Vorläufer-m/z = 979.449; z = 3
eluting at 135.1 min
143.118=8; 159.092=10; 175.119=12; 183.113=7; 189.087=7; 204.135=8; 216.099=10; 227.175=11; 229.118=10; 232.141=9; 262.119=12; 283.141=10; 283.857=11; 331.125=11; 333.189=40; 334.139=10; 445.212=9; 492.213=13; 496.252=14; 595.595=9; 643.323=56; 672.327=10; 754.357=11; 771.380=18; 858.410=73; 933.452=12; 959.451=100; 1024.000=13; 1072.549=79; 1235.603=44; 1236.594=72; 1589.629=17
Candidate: FNTEFGGFEGATSGADLYLTSQFYTGR
Match probability: 0.90
Modified residues: none
Chemical formula: C133H186N32O44
Monoisotopic mass: 2935.3301 Da
Matched intensity: 72%
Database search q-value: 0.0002
Source protein: Porin (B9G79_16030, A0A1Z3NC01)
Location: 107-133
Organism: Bdellovibrio bacteriovorus
Measured neutral mass: 2935.325 Da
Residues the ladder does not order: F1-N2, T3-E4, F5-L17
Fragment assignments: 175.119 [y1], 189.087 [TS internal], 216.099 [NT internal], 229.118 [DL internal], 232.141 [y2], 262.119 [b2], 331.125 [SGAD internal], 333.189 [y3], 334.139 [EFG internal], 492.213 [b4], 496.252 [y4], 643.323 [y5], 754.357 [y6-NH3], 771.380 [y6], 858.410 [y7], 959.451 [y8], 1072.549 [y9], 1235.603 [y10]

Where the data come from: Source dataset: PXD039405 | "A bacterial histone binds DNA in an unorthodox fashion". Sample details: organism: Bdellovibrio bacteriovorus; material: cells; extract: whole cell extract; method: Q Exactive, HCD, 120 min gradient. Proteins were subjected to digestion with trypsin. For these spectra the fragmentation method was HCD.